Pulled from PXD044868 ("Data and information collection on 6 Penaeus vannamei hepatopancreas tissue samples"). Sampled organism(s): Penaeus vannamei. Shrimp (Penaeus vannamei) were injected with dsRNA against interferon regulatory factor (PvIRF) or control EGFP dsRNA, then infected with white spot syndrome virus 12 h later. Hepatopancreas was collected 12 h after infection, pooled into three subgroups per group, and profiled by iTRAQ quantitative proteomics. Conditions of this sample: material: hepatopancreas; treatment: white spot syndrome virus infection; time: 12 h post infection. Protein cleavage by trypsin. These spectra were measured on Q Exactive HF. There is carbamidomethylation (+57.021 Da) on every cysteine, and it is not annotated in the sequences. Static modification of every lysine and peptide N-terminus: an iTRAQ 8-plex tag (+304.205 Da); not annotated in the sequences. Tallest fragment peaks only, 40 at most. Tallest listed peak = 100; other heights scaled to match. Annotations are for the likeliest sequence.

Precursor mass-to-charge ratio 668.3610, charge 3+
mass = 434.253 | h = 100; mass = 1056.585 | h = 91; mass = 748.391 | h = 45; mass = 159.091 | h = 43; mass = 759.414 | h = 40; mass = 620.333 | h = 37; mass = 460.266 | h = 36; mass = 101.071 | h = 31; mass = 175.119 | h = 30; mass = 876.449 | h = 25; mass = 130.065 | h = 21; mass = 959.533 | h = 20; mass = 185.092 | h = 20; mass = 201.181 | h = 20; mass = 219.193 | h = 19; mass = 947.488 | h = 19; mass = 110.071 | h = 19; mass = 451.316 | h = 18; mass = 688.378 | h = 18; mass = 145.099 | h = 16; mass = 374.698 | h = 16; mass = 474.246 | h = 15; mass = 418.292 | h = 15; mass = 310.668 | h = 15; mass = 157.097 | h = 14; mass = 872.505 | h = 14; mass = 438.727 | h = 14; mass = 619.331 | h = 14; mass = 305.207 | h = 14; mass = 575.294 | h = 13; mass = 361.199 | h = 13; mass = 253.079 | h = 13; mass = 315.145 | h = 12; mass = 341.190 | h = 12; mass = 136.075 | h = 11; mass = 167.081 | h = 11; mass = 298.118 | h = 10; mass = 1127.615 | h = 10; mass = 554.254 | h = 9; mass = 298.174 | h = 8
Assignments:
175.12,y(1)
361.20,y(2)
460.27,y(3)
575.29,y(4)
688.38,y(5)
759.41,y(6)
872.51,y(7)
959.53,y(8)
1056.59,y(9)
1127.62,y(10)
434.25,b(1)
620.33,b(2)
748.39,b(3)
876.45,b(4)
947.49,b(5)
619.33,y(11)-H2O(2+)
157.10,int. PS-CO
167.08,int. PS-H2O
185.09,int. PS
298.17,int. PSI
315.15,int. WQ
101.07,Imm-Q
159.09,Imm-W
Best match: EWQQAPSIALDVWR (confidence 0.99)
Molecular formula: C85[13C]7H139N24[15N]O25
Precursor error: +1.6 ppm
Intensity explained: 72%
Bond coverage: 13 of 13
Order not shown by the fragments: none